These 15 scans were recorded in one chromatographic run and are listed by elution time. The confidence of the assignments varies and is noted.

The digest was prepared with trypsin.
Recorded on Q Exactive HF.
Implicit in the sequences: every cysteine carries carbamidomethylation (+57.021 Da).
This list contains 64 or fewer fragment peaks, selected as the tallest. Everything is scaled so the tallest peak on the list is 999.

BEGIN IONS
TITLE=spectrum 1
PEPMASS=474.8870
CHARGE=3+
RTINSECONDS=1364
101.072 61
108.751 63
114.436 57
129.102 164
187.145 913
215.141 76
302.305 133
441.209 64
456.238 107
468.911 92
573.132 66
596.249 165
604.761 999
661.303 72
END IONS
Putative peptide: TICMDAVQNWGK (low)
Fragment ions: 604.76 is y10(2+), 661.30 is y11(2+), 441.21 is y11(3+), 215.14 is b2, 129.10 is y1-18, 596.25 is y10-17(2+), 187.15 is a2, 101.07 is Q immonium

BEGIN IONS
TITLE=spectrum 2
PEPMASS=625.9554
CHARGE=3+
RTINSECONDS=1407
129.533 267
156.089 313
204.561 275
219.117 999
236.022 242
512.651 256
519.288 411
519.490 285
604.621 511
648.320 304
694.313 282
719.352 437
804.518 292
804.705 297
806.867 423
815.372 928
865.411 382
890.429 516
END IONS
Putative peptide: M(ox)VELSHDSAGNAEDTKR (high)
Fragment ions: 519.29 is y4, 648.32 is y5, 890.43 is y8, 694.31 is y13(2+), 815.37 is y15(2+), 806.87 is y15-17(2+), 219.12 is a2, 604.62 is p-64(3+)

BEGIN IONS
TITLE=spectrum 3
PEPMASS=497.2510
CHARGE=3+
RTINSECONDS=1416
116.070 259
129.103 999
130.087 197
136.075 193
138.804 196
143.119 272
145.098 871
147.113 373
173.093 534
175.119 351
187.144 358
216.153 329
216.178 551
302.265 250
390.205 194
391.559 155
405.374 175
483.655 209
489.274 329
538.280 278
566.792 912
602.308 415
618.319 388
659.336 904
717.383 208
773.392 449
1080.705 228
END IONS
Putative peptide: TANAGPPRPSSSGYK (high)
Fragment ions: 147.11 is y1, 538.28 is y10(2+), 566.79 is y11(2+), 602.31 is y12(2+), 659.34 is y13(2+), 173.09 is b2, 129.10 is y1-18, 130.09 is y1-17, 145.10 is a2, 136.08 is Y immonium

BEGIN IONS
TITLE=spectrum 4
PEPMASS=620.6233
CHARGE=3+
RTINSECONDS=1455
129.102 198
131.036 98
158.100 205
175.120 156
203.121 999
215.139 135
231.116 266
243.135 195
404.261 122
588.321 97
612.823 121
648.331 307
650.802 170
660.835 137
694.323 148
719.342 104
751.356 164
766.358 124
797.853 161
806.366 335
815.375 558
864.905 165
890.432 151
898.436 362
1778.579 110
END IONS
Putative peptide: MVELSHDSAGNAEDTKR (very high)
Fragment ions: 175.12 is y1, 404.26 is y3, 648.33 is y5, 890.43 is y8, 650.80 is y12(2+), 815.38 is y15(2+), 864.91 is y16(2+), 231.12 is b2, 806.37 is y15-18(2+), 203.12 is a2, 215.14 is internal EL-28, 243.14 is internal EL

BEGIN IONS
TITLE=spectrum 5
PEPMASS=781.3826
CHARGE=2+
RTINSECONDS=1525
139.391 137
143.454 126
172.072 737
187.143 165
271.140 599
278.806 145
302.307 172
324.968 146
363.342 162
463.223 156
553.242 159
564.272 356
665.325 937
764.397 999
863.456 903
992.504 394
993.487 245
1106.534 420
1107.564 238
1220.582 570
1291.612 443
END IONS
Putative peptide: GNVANNEVVTTGSGSR (very high)
Fragment ions: 463.22 is y5, 564.27 is y6, 665.33 is y7, 764.40 is y8, 863.46 is y9, 992.50 is y10, 1106.53 is y11, 1220.58 is y12, 1291.61 is y13, 172.07 is b2, 271.14 is b3, 553.24 is b6-17

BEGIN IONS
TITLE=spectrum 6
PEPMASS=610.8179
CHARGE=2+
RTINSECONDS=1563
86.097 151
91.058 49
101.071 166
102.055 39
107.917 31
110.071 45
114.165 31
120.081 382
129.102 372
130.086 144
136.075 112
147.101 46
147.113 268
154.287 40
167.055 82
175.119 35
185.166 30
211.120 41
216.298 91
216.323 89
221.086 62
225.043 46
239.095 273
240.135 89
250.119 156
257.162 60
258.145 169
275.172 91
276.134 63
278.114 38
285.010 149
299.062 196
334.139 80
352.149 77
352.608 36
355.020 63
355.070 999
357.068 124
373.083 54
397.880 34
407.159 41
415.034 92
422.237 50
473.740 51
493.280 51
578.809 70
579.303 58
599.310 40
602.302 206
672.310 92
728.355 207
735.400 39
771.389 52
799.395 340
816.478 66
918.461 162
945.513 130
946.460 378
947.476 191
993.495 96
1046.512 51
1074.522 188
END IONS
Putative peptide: AREELEAFQK (very high)
Fragment ions: 147.11 is y1, 275.17 is y2, 422.24 is y3, 493.28 is y4, 735.40 is y6, 993.50 is y8, 599.31 is b5, 728.36 is b6, 799.40 is b7, 946.46 is b8, 473.74 is b8(2+), 1074.52 is b9, 129.10 is y1-18, 130.09 is y1-17, 257.16 is y2-18, 258.15 is y2-17, 211.12 is b2-17, 602.30 is p-17(2+), 86.10 is L/I immonium, 101.07 is Q immonium, 102.06 is E immonium, 120.08 is F immonium

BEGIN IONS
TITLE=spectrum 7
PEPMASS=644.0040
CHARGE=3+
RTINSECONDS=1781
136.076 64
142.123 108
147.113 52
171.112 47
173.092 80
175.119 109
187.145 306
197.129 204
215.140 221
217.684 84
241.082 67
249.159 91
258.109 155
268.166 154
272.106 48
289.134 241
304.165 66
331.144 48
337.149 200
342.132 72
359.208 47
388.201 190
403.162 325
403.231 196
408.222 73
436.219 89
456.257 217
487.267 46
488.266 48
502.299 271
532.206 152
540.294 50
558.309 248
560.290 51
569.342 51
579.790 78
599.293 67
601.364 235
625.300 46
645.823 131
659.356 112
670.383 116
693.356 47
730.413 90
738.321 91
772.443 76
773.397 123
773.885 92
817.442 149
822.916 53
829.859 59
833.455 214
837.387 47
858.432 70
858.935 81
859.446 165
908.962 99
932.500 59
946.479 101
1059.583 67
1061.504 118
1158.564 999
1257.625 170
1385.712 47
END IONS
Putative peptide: ITAVCKVPDESEVVVER (very high)
Fragment ions: 175.12 is y1, 304.17 is y2, 403.23 is y3, 502.30 is y4, 601.36 is y5, 730.41 is y6, 817.44 is y7, 946.48 is y8, 1061.50 is y9, 1158.56 is y10, 579.79 is y10(2+), 1257.63 is y11, 1385.71 is y12, 693.36 is y12(2+), 773.40 is y13(2+), 822.92 is y14(2+), 858.43 is y15(2+), 908.96 is y16(2+), 215.14 is b2, 772.44 is b7, 197.13 is b2-18, 268.17 is b3-18, 187.15 is a2, 171.11 is internal AV, 173.09 is internal TA, 289.13 is internal CK, 331.14 is internal AVC, 342.13 is internal PDE, 388.20 is internal VCK, 487.27 is internal VCKV, 858.94 is y15(2+) 13C

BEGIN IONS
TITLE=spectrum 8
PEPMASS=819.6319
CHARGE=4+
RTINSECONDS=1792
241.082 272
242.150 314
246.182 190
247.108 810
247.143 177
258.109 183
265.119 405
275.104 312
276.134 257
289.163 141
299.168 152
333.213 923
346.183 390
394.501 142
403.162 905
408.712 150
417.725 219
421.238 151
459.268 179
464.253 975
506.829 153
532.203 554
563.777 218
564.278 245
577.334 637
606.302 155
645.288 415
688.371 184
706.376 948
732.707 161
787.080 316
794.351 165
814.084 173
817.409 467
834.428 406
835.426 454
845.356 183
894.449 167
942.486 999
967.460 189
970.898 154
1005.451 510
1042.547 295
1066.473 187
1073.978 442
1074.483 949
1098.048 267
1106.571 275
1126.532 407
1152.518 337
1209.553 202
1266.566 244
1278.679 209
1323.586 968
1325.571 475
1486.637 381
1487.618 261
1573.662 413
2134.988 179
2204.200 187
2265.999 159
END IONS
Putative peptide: unknown

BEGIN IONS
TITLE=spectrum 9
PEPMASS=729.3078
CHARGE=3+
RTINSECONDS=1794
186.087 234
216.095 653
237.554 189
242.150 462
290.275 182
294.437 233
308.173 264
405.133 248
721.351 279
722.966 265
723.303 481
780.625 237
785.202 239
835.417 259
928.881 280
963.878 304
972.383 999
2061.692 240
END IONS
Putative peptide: no confident match

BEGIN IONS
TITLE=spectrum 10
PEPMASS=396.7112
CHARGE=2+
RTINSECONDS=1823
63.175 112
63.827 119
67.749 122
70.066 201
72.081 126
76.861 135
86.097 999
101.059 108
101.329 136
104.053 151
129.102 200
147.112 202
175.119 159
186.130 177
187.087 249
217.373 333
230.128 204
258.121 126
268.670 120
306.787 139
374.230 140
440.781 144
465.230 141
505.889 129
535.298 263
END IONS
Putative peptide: WAGPPHK (moderate)
Fragment ions: 147.11 is y1, 535.30 is y5, 258.12 is b2, 129.10 is y1-18, 230.13 is a2, 70.07 is P immonium

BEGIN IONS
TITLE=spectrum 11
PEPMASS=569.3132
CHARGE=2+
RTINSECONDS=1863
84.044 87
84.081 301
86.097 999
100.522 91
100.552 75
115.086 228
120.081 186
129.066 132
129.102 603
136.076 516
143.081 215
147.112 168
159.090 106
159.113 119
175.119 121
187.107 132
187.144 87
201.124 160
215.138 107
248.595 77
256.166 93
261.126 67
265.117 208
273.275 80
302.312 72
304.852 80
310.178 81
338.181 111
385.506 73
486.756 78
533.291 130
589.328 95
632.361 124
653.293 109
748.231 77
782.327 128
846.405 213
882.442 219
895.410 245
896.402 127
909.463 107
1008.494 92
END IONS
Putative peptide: AALSYVSEIGK (moderate)
Fragment ions: 147.11 is y1, 533.29 is y5, 632.36 is y6, 143.08 is b2, 256.17 is b3, 129.10 is y1-18, 187.11 is y2-17, 115.09 is a2, 84.04 is E-18 immonium, 84.08 is K-17 immonium, 86.10 is L/I immonium, 136.08 is Y immonium

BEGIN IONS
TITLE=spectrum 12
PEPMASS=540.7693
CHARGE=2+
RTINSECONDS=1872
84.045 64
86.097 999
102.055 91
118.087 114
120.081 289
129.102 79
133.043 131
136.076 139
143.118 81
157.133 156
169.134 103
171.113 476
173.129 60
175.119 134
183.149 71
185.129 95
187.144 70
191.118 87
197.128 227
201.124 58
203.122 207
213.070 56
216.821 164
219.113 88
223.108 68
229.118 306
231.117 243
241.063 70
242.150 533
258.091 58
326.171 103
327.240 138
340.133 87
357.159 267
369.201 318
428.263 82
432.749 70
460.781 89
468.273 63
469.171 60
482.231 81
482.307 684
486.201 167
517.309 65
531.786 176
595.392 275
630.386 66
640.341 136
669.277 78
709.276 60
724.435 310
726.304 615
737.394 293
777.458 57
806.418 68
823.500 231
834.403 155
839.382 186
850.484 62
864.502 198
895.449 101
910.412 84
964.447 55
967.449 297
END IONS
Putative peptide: IAGIDFDSSR (very high)
Fragment ions: 175.12 is y1, 726.30 is y6, 839.38 is y7, 967.45 is y9, 185.13 is b2, 242.15 is b3, 709.28 is y6-17, 157.13 is a2, 86.10 is L/I immonium, 120.08 is F immonium
Probably co-isolated: CPVEIPPIR (2+), giving 258.09 is b2, 357.16 is b3, 482.31 is y4, 486.20 is b4, 595.39 is y5, 724.44 is y6, 823.50 is y7

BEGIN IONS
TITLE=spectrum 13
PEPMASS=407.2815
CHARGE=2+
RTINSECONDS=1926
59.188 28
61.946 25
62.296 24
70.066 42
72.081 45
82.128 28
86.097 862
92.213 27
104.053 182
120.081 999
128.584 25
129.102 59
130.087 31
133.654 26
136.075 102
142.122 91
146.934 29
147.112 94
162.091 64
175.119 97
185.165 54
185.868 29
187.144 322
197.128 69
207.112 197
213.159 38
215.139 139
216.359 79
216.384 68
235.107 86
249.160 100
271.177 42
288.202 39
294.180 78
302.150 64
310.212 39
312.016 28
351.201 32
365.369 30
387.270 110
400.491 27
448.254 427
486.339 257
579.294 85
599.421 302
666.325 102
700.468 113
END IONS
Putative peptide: ITIVVLR (very high)
Fragment ions: 175.12 is y1, 288.20 is y2, 387.27 is y3, 486.34 is y4, 599.42 is y5, 700.47 is y6, 215.14 is b2, 271.18 is y2-17, 197.13 is b2-18, 310.21 is b3-18, 187.14 is a2, 185.17 is internal IV-28, 213.16 is internal IV, 72.08 is V immonium, 86.10 is L/I immonium
Probably co-isolated: FSMPGFK (2+), giving 147.11 is y1, 235.11 is b2, 294.18 is y2, 351.20 is y3, 448.25 is y4, 579.29 is y5, 666.33 is y6

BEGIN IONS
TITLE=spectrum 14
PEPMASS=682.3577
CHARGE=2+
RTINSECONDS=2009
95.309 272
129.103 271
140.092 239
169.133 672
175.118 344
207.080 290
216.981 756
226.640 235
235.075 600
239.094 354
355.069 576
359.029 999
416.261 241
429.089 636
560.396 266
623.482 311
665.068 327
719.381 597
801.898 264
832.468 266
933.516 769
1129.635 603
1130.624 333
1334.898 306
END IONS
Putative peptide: M(ox)SPVTIALISCR (high)
Fragment ions: 175.12 is y1, 719.38 is y6, 832.47 is y7, 933.52 is y8, 1129.64 is y10, 235.08 is b2, 207.08 is a2

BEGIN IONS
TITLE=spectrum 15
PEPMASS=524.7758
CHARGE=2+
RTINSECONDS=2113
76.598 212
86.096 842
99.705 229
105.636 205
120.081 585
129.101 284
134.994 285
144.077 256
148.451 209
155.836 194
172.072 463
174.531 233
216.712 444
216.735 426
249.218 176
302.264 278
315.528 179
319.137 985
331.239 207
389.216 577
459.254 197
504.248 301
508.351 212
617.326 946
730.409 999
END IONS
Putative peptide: unidentified